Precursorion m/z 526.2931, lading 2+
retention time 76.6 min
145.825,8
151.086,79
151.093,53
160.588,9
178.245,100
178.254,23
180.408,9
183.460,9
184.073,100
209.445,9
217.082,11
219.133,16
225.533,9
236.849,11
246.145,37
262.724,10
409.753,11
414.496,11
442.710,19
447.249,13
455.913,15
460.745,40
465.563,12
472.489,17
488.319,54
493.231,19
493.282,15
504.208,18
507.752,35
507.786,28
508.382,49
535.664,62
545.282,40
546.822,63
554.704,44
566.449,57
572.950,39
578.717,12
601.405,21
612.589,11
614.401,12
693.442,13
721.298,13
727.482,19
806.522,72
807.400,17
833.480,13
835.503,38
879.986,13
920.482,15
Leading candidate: SESFISRLL
Match probability: 90%
Modifications: none | Mass error: +0.7 ppm | Bond coverage: 5 of 8 | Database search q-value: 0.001 | Neutral mass: 1050.572 Da | Residues the ladder does not order: S1-E2, S3-F4, S6-R7
Assigned peaks:
y4	488.32
y5	601.41
y7	835.50
b2	217.08
b7	807.40
b8	920.48
b8^2+	460.75

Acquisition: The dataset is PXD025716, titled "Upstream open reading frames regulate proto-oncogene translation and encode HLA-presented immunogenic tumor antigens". The sample originates from Homo sapiens. Recorded for this sample: material: CD34-enriched hematopoietic progenitor cells from mobilized blood; clinical group: benign (no hematological malignancy); extract: HLA class I peptides (W6/32 immunoaffinity); method: nano-LC-MS/MS, Orbitrap Fusion Lumos, CID, positive. Digestion protocol: none (no protease). MS2 fragmentation method: CID.